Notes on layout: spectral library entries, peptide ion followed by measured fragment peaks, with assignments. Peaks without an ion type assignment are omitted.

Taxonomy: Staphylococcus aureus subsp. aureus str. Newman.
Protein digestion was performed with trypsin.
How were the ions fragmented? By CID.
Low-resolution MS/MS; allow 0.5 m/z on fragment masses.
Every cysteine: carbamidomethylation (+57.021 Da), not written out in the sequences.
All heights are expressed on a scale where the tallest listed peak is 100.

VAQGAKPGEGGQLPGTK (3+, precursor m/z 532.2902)
171.15   4 <b2+>;
299.13   6 <b3+>;
402.15   6 <y4+>;
427.24   3 <b5+>;
475.70   78 <y15+++>;
499.39   18 <y16+++>;
520.85   17 <y11++>;
584.93   6 <y12++>;
597.44   2 <b13++>;
620.57   11 <y13++>;
643.32   2 <y6+>;
649.03   100 <y14++>;
713.07   59 <y15++>;
748.60   20 <y16++>;
757.43   2 <y8+>
P(correct): 99%